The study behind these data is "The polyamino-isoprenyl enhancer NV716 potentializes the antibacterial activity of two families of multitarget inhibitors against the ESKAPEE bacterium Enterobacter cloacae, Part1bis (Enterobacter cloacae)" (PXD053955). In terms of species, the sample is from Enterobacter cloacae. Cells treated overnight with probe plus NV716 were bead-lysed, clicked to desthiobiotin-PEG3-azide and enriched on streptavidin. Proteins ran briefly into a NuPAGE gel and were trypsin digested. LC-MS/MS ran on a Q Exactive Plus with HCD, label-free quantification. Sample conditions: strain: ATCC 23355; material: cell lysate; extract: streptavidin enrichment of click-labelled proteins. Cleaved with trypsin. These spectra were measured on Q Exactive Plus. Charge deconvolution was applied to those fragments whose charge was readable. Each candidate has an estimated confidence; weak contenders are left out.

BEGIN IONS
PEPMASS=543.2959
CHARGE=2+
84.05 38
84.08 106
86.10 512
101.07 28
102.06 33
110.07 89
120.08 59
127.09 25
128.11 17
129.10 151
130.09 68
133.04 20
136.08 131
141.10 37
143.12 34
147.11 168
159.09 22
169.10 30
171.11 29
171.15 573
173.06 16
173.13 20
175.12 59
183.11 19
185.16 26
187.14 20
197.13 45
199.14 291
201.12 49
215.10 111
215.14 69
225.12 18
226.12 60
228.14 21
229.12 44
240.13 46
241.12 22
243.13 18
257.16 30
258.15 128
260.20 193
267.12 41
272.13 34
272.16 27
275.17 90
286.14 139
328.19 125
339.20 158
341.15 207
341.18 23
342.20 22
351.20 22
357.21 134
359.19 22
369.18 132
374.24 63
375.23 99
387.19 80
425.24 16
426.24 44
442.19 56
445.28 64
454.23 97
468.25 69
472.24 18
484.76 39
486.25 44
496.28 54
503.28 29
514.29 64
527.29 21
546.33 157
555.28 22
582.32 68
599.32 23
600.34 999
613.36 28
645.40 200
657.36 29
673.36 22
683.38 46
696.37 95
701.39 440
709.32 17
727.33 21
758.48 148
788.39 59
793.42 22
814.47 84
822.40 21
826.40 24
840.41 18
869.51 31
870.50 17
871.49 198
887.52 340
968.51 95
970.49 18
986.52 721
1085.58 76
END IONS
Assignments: y(1)+ 147.11, y(2)+ 260.20, y(3)+ 375.23, y(4)+ 503.28, y(5)+ 600.34, y(6)+ 701.39, y(6)++ 351.20, y(7)+ 814.47, y(8)+ 871.49, y(9)+ 986.52, b(2)+ 215.10, b(3)+ 272.13, b(5)+ 486.25, b(8)+ 826.40, y(1)-H2O+ 129.10, y(1)-NH3+ 130.09, y(3)-H2O+ 357.21, y(5)-H2O+ 582.32, y(6)-H2O+ 683.38, y(9)-H2O+ 968.51, y(9)-H2O++ 484.76, b(5)-H2O+ 468.25, internal GL-CO 143.12, internal GL 171.11, internal N(deam)G 173.06, internal LT-CO 187.14, internal LT-H2O 197.13, internal DL-CO 201.12, internal LT 215.14, internal PQ 226.12, internal DL 229.12, internal GLT 272.16, internal N(deam)GL 286.14, internal PQD 341.15, internal N(deam)GLT 387.19, internal TPQD 442.19, internal PQDL 454.23, imm Q-NH3 84.05, imm K-NH3 84.08, imm L/I 86.10, imm Q 101.07
Candidate sequences: {"VN(deam)GLTPQDLK": "high, 99%"}
Formula: C47H80N12O17
Monoisotopic mass: 1084.5764 Da
Precursor mass error: +0.7 ppm
Intensity explained: 58%
Backbone bonds with an ion: 9 of 9
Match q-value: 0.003
Source protein: Phosphoenolpyruvate carboxykinase (ATP) (pckA, A0A7H8UF46)
Location: 3-12
Organism: Enterobacter cloacae
Residues whose order the peaks leave open: none